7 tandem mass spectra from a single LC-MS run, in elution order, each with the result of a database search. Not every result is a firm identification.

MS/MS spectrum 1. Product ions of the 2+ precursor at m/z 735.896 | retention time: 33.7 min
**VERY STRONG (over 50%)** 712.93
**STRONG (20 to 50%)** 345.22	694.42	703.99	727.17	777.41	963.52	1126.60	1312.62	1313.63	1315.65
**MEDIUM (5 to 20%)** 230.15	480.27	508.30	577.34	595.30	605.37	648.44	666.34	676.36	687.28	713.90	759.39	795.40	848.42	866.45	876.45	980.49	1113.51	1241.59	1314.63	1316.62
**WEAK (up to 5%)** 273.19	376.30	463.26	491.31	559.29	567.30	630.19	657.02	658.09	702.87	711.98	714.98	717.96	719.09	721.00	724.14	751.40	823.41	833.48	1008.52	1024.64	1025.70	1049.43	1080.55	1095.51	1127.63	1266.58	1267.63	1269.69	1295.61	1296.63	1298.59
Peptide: [TMT6plex]-DYSVTANS[Formyl]K[TMT6plex] (confidence 90%)
Peak assignments: y1 +K[TMT6plex] = 376.30; y2 +S[Formyl] = 491.31; y3 +N = 605.37; y4 +A = 676.36; y5 +T = 777.41; y6 +V = 876.45; y7 +S = 963.52; y8 +Y = 1126.60; b1 +[TMT6plex]-D = 345.22; b2 +Y = 508.30; b3 +S = 595.30; b4 +V = 694.42; b5 +T = 795.40; b6 +A = 866.45; b7 +N = 980.49; b8 +S[Formyl] = 1095.51; y5-18 = 759.39; b3-18 = 577.34; b6-18 = 848.42; a2 = 480.27; a3 = 567.30; a4 = 666.34; precursor-18^2+ = 727.17; y8 isotope = 1127.63

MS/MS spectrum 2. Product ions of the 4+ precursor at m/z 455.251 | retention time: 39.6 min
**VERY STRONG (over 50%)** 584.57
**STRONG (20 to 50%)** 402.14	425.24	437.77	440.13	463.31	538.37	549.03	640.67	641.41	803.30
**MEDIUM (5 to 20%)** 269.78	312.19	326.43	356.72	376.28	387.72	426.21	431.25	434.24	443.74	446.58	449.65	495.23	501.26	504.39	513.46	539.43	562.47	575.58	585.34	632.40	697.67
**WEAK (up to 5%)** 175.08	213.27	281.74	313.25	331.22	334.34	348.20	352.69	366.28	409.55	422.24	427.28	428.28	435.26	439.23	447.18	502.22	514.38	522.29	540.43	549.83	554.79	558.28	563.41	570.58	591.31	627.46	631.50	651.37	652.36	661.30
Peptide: [TMT6plex]-VGN[Deamidated]GHSNEAALILHR (confidence 98%)
Peak assignments: y1 +R = 175.08; y2 +H = 312.19; y3 +L = 425.24; y4 +I = 538.37; y5 +L = 651.37; y5^2+ = 326.43; y10^2+ = 562.47; b3 +[TMT6plex]-VGN[Deamidated] = 501.26; b4 +G = 558.28; b8^2+ = 513.46; b9^2+ +A = 549.03; b10^2+ +A = 584.57; b11^2+ +L = 640.67; b12^2+ +I = 697.67; b8-18^2+ = 504.39; b10-18^2+ = 575.58; b3 isotope = 502.22

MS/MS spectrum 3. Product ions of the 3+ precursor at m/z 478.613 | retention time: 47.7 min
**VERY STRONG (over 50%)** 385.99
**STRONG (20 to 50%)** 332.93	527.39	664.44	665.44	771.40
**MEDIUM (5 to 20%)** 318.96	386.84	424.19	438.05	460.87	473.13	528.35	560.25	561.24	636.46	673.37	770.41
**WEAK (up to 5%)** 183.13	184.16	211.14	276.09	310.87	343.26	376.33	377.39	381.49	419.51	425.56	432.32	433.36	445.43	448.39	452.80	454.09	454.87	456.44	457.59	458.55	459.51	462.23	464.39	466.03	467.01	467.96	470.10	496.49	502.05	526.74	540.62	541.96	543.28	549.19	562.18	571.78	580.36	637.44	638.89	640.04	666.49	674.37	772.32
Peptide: [TMT6plex]-LLAHPLQRPC[Carbamidomethyl] (confidence 99%)
Peak assignments: y2 +PC[Carbamidomethyl] = 276.09; y3 +R = 432.32; y4 +Q = 560.25; y5 +L = 673.37; y6 +P = 770.41; y6^2+ = 385.99; b2 +[TMT6plex]-LL = 456.44; b3 +A = 527.39; b4 +H = 664.44; b4^2+ = 332.93; b6^2+ +PL = 438.05; b7^2+ +Q = 502.05; a4 = 636.46

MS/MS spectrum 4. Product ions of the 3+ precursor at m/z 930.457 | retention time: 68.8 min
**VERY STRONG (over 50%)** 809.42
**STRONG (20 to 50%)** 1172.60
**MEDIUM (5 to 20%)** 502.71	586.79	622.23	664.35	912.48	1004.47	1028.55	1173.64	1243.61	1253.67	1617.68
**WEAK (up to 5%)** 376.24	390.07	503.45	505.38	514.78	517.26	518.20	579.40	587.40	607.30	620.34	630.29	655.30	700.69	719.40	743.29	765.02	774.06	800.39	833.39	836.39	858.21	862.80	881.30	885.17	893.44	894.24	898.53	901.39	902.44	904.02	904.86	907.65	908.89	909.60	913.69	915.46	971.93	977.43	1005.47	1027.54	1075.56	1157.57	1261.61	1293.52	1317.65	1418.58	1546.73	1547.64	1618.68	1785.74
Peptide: [TMT6plex]-S[Formyl]TAPETAIEC[Carbamidomethyl]TQAPAPASEDEK[TMT6plex] (confidence 60%) / [TMT6plex]-ST[Formyl]APETAIEC[Carbamidomethyl]TQAPAPASEDEK[TMT6plex] (confidence 25%)
Positional isomers that this scan does not fully resolve.
Peak assignments (top candidate): y3 +DEK[TMT6plex] = 620.34; y5 +SE = 836.39; y7 +PA = 1004.47; y7^2+ = 502.71; y9 +PA = 1172.60; y9^2+ = 586.79; y10 +A = 1243.61; y10^2+ = 622.23; b7 = 915.46; b8 +I = 1028.55; b8^2+ = 514.78; b9 +E = 1157.57; b9^2+ = 579.40; b10 +C[Carbamidomethyl] = 1317.65; b12 +TQ = 1546.73; b12^2+ = 774.06; b13 +A = 1617.68; b13^2+ = 809.42; b15^2+ +PA = 893.44; b17^2+ +PA = 977.43; b13-18^2+ = 800.39; y7 isotope = 1005.47; y9 isotope = 1173.64; b12 isotope = 1547.64; b13 isotope = 1618.68

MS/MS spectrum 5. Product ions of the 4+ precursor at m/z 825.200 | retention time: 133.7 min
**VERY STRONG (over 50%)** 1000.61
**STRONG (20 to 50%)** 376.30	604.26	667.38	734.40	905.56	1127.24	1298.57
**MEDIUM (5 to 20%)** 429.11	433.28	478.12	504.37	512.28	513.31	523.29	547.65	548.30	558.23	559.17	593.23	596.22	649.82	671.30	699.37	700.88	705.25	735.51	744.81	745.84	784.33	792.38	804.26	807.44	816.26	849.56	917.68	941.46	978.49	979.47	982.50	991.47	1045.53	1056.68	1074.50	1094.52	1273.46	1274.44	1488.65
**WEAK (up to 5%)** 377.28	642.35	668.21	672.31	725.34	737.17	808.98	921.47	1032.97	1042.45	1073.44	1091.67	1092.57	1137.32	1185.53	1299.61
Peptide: [TMT6plex]-PAAETPASAC[Carbamidomethyl]IPGK[TMT6plex]PSASTPTLWDGK[TMT6plex] (confidence 90%)
Peak assignments: y1 +K[TMT6plex] = 376.30; y2 +G = 433.28; y3 +D = 548.30; y4 +W = 734.40; y7 +PTL = 1045.53; y7^2+ = 523.29; y12 = 1488.65; y12^2+ = 744.81; y15^2+ +PGK[TMT6plex] = 1000.61; y15^3+ = 667.38; y16^3+ +I = 705.25; y17^2+ +C[Carbamidomethyl] = 1137.32; b5 = 699.37; b10 = 1185.53; b10^2+ = 593.23; b11 +I = 1298.57; b11^2+ = 649.82; b14^2+ +PGK[TMT6plex] = 905.56; b17^2+ +PSA = 1032.97; b19^2+ +ST = 1127.24; y25^3+ or y15-18^2+ = 991.47; y1 isotope = 377.28; y4 isotope = 735.51; b11 isotope = 1299.61

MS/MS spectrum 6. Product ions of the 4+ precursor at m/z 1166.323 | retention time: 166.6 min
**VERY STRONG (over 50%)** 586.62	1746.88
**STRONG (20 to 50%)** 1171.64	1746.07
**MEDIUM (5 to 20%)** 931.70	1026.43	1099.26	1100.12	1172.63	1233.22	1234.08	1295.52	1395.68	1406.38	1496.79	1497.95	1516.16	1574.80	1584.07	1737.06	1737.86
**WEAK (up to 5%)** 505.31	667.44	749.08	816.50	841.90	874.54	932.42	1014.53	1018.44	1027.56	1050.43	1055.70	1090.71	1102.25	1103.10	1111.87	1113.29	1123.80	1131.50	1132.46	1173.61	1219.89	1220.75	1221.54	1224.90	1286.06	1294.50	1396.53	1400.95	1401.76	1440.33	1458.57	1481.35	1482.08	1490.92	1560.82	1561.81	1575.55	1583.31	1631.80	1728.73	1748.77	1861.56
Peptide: [TMT6plex]-DGQNWTSLYTHVDDC[Carbamidomethyl]SLNEPGSTATWPLDPPK[TMT6plex]DEK[TMT6plex] selected as M+1 (confidence 55%) / [TMT6plex]-DGQNWTSLYTHVDDC[Carbamidomethyl]SLN[Deamidated]EPGSTATWPLDPPK[TMT6plex]DEK[TMT6plex] (confidence 20%)
Either deamidation, or the instrument picked a heavier isotope.
Peak assignments (top candidate): y2 +EK[TMT6plex] = 505.31; y6 = 1171.64; y6^2+ = 586.62; y9 +PLD = 1496.79; y9^2+ = 749.08; y16^2+ = 1099.26; y18^2+ +NE = 1220.75; y21^2+ +C[Carbamidomethyl]SL = 1400.95; b7 = 1018.44; b8 +L = 1131.50; b9 +Y = 1294.50; b10 +T = 1395.68; b12^2+ +HV = 816.50; b13 +D = 1746.88; b19^2+ = 1233.22; b26^2+ = 1583.31; b29^2+ +PLD = 1746.07; b13-18 = 1728.73; b8 isotope = 1132.46; y6 isotope = 1172.63; b10 isotope = 1396.53

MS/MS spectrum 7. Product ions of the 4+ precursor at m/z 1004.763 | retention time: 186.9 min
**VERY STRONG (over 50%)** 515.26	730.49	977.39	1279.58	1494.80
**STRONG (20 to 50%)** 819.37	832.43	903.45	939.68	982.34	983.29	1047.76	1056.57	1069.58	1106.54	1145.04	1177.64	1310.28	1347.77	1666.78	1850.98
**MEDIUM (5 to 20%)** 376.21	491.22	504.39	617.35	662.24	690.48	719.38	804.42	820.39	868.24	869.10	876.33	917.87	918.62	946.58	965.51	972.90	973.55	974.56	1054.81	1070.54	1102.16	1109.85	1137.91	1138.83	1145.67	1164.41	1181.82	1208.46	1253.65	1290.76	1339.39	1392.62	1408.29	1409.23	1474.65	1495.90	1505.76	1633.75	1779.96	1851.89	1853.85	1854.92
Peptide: [TMT6plex]-LQ[Deamidated]LVAQSGGQHC[Carbamidomethyl]AGVVEFYSGSLGGTISYEAQDK[TMT6plex] (confidence 30%) / [TMT6plex]-LQLVAQSGGQ[Deamidated]HC[Carbamidomethyl]AGVVEFYSGSLGGTISYEAQDK[TMT6plex] (confidence 25%) / [TMT6plex]-LQLVAQ[Deamidated]SGGQHC[Carbamidomethyl]AGVVEFYSGSLGGTISYEAQDK[TMT6plex] (confidence 20%) / [TMT6plex]-LQLVAQSGGQHC[Carbamidomethyl]AGVVEFYSGSLGGTISYEAQDK[TMT6plex] selected as M+1 (confidence 10%)
Peak assignments (top candidate): y1 +K[TMT6plex] = 376.21; y2 +D = 491.22; y4 +AQ = 690.48; y5 +E = 819.37; y6 +Y = 982.34; y7 +S = 1069.58; y26^2+ = 1494.80; y30^2+ = 1666.78; y31^3+ +V = 1145.04; b16^2+ = 918.62; b17^2+ +E = 983.29; b19^2+ +FY = 1137.91; b20^2+ +S = 1181.82; b22^2+ +GS = 1253.65; b23^2+ +L = 1310.28; b27^2+ = 1474.65; y6-17 = 965.51; b18-18^2+ = 1047.76; b18^2+ or a9 = 1056.57; y5 isotope = 820.39; y7 isotope = 1070.54

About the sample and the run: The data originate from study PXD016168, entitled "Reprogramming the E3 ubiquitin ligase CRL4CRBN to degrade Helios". The sample is from Homo sapiens. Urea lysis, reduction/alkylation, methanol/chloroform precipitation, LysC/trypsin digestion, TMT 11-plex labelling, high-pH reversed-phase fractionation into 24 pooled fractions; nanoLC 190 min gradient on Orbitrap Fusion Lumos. Experimental condition: run type: fraction series; strain: Jurkat; material: cells; health: T-cell acute lymphoblastic leukemia cell line; time: 4 hours; tmt channels: vehicle (DMSO) x3, ALV1 1 µM, ALV2 1 µM; fraction: 2. The proteins underwent trypsin digestion. Instrument: Orbitrap Fusion Lumos (fragmentation by CID). Low-resolution MS/MS; allow 0.5 m/z on fragment masses.